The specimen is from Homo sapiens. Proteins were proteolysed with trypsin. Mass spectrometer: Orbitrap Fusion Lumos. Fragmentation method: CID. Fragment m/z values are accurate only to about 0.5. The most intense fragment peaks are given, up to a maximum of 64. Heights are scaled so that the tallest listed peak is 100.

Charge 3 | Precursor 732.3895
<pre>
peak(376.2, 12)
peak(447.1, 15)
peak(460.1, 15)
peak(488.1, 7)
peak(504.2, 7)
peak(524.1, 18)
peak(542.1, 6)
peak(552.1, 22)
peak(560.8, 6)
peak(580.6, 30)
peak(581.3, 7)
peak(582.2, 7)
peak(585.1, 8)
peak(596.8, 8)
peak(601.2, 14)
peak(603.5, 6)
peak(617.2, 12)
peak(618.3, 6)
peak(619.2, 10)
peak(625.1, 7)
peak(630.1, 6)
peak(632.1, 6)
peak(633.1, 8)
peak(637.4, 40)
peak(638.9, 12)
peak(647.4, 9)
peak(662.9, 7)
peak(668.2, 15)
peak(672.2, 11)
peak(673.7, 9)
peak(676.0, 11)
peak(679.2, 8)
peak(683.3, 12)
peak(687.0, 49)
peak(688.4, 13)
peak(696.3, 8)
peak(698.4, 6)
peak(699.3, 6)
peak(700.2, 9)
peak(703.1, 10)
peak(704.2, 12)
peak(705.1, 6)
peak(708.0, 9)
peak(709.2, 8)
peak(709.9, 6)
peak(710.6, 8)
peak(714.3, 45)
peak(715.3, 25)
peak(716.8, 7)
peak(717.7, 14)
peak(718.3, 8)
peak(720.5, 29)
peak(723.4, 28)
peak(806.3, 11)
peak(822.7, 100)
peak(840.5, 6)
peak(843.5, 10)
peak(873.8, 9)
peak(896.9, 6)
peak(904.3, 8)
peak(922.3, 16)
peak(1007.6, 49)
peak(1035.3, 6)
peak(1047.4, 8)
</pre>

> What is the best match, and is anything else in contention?
(+229.16)-YIGENLQLLVDRPDGTY, 0.99

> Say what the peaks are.
y5: 552.1
y8: 922.3
y11^2+: 638.9
b7: 1047.4
b9^2+: 637.4
b10^2+: 687.0
b12^2+: 822.7
b16^2+: 1007.6
b5 or y7-17: 806.3